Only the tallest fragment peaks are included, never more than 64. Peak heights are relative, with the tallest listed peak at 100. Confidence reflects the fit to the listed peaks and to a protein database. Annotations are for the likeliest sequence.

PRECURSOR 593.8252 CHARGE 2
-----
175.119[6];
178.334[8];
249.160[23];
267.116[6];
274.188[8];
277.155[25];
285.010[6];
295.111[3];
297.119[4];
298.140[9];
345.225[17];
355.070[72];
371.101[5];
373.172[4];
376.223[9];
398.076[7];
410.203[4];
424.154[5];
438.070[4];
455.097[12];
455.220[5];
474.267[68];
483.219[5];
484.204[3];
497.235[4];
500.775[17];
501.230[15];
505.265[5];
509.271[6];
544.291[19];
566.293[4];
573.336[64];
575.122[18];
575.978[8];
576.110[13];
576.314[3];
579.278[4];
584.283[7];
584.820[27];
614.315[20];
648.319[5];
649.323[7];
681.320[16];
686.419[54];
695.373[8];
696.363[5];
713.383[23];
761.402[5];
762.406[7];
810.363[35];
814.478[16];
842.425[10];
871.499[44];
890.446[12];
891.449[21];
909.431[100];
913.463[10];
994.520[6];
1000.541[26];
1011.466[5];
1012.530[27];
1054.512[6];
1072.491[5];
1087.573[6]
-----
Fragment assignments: 175.119 y1 +R, 274.188 y2 +V, 345.225 y3 +A, 474.267 y4 +E, 573.336 y5 +V, 686.419 y6 +L, 814.478 y7 +Q, 871.499 y8 +G, 1000.541 y9 +E, 500.775 y9(2+), 1087.573 y10 +S, 544.291 y10(2+), 373.172 b4, 501.230 b5 +Q, 614.315 b6 +L, 713.383 b7 +V, 842.425 b8 +E, 913.463 b9 +A, 1012.530 b10 +V, 298.140 b3-18, 483.219 b5-18, 484.204 b5-17, 695.373 b7-18, 994.520 b10-18, 584.820 p-18(2+)
Rank 1: VSEGQLVEAVR (prob. 0.99)
Mass error: +0.4 ppm; Intensity explained: 51%; Bond coverage: 10 of 10; Measured neutral mass: 1185.636 Da

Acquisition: The material is from Staphylococcus aureus. Recorded for this sample: strain: USA300 JE2; material: cells; medium: tryptic soy agar with 100 mM MgCl2; time: 24 h growth; extract: streptavidin enrichment of probe-labelled proteins. Digestion protease: trypsin. Peptides were fragmented with CID and the spectra were recorded on LTQ Orbitrap.